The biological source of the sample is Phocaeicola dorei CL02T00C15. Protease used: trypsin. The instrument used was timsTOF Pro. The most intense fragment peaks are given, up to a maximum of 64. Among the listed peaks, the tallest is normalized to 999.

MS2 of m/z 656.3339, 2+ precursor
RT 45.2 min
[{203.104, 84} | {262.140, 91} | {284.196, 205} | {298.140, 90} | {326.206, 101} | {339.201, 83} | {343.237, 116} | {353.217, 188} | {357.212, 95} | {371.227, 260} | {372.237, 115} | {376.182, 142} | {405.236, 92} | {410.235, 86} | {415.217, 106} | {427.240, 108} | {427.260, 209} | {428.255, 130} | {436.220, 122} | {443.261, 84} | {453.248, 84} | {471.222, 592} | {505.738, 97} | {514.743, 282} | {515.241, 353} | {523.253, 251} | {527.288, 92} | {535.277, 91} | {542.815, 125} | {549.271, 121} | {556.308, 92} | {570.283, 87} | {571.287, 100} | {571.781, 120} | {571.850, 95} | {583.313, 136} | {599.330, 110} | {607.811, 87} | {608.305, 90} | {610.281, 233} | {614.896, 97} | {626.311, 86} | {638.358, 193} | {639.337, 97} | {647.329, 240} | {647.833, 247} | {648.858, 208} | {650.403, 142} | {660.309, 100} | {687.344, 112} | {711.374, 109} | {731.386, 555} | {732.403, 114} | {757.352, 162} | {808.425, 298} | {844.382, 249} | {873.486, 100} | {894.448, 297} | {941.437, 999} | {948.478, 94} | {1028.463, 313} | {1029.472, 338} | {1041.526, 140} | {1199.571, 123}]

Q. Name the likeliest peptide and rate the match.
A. IGLSPSFSFNDK, very high, 99%

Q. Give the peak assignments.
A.
y2 262.140
b3 284.196
a4 343.237
b4-H2O 353.217
b4 371.227
y3 376.182
y8^2+ 471.222
y9-H2O^2+ 505.738
y9^2+ 514.743
y9^2+ 13C 515.241
y4 523.253
y10^2+ 571.287
y5 610.281
prec-H2O^2+ 647.329
prec-H2O^2+ 13C 647.833
y6 757.352
y7 844.382
y8 941.437
y9 1028.463
y9 13C 1029.472

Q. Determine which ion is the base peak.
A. You are looking at y8 at m/z 941.437, which corresponds to the last 8 residues (PSFSFNDK), charge 1+.

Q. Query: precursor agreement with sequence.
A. The error is +2.0 ppm, given a calculated m/z of 656.3326.

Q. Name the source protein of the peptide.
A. Outer membrane protein beta-barrel domain-containing protein (F2Z07_21915, A0A6L3ILD1), residues 160 to 171.

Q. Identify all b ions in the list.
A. b3 and b4.